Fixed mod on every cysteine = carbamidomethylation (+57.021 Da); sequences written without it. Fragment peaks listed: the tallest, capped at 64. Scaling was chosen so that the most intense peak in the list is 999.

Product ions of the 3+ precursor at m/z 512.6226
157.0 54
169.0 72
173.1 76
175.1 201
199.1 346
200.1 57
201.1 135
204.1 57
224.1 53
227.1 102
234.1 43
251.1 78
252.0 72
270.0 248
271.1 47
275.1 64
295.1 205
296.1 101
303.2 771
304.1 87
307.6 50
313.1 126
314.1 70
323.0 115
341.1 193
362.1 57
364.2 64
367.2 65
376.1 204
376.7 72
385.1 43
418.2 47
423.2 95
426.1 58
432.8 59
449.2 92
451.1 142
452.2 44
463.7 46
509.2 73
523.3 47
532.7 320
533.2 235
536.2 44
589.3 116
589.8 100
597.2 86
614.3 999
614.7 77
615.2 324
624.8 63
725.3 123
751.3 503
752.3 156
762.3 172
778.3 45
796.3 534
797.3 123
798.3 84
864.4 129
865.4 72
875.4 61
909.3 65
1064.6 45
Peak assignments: {"y1 +R": 175.1, "y2 +K": 303.2, "y3 +D": 418.2, "y5 +PV": 614.3, "y5++": 307.6, "y6 +H": 751.3, "y6++": 376.1, "y7 +I": 864.4, "y7++": 432.8, "y9 +SL": 1064.6, "y9++": 532.7, "y10++ +I": 589.3, "y11++ +A": 624.8, "y1-H2O": 157.0, "y5-NH3": 597.2, "b2-H2O": 169.0, "b3-H2O": 270.0, "b4-H2O": 341.1, "y6 isotope": 752.3, "y7 isotope": 865.4}
Assignment: EGTAISLIHPVDKR (0.99)
Modifications: none; Chemical formula: C67H114N20O21; Calculated monoisotopic mass: 1534.8467 Da; Precursor error: -0.5 ppm; Matched intensity: 48%; Backbone bonds with an ion: 9 of 13; Protein: RNA helicase (Tery_3732, Q10Y86); Position in protein: 346-359; Order taken from the database: E1-T3, S6-L7, P10-V11

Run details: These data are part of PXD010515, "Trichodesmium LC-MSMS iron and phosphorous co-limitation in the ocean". Source organism: Trichodesmium erythraeum IMS101. Conditions of this sample: strain: IMS101. Proteolysis: trypsin. For these measurements the instrument was Orbitrap Fusion. Fragment masses are of low resolution, good to about 0.5 m/z.